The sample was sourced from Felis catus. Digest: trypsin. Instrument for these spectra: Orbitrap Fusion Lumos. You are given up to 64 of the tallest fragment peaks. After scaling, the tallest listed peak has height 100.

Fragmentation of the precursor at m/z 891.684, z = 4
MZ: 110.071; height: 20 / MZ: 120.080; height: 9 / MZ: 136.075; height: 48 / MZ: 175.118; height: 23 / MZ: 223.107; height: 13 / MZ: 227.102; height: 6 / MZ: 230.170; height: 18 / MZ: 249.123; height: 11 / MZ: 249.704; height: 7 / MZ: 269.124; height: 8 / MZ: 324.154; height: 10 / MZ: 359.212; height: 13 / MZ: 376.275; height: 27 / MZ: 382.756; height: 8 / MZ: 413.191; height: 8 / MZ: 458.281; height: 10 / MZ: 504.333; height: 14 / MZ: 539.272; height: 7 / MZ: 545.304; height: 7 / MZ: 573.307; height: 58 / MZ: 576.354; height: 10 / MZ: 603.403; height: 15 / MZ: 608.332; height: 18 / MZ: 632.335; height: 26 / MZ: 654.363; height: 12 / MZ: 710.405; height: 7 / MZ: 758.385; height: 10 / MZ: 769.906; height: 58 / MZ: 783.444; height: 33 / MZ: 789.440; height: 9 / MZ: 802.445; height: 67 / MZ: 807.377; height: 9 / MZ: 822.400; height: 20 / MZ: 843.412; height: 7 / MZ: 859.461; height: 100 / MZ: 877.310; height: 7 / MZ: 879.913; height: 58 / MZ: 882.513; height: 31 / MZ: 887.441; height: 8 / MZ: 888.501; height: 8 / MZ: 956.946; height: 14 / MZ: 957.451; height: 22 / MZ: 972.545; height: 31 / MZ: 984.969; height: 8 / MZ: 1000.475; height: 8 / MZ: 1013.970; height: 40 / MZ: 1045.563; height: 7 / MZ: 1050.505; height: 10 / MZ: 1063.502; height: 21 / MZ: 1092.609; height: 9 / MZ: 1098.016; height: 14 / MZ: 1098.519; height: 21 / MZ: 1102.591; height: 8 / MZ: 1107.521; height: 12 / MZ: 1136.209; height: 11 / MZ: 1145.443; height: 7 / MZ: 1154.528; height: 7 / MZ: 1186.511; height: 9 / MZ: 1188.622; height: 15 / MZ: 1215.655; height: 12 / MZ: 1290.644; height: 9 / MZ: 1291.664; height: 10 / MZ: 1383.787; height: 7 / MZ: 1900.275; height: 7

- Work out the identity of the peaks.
  175.118: y1 +R, 545.304: y4 +EQI, 632.335: y5 +S, 802.445: y7 +GL, 859.461: y8 +G, 972.545: y9 +I, 1188.622: y11 +SE, 359.212: b1 +[+229.1629]-E, 458.281: b2 +V, 573.307: b3 +D, 783.444: b5 +PL, 882.513: b6 +V, 822.400: b12(2+), 879.913: b13(2+) +D, 956.946: b15(2+) +PG, 1013.970: b16(2+) +N, 1063.502: b17(2+) +V, 1098.016: b18-H2O(2+), 269.124: int(PGN), 110.071: imm. H, 136.075: imm. Y, 230.170: cleaved tag, 957.451: b15(2+) iso1, 1098.519: b18-H2O(2+) iso1

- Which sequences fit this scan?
  1) [+229.1629]-EVDPLVYNMSHEDPGNVSYSEIGGLSEQIR, 99%

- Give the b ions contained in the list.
  b1, b2, b3, b5, b6, b12, b13, b15, b16 and b17.

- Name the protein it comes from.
  AAA+ ATPase domain-containing protein (PSMC6, A0ABI7WR53), residues 128 to 157.

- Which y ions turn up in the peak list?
  y1, y4, y5, y7, y8, y9 and y11.

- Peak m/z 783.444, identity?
  The ion b5 accounts for m/z 783.444: the first 5 residues (EVDPL), charge 1+.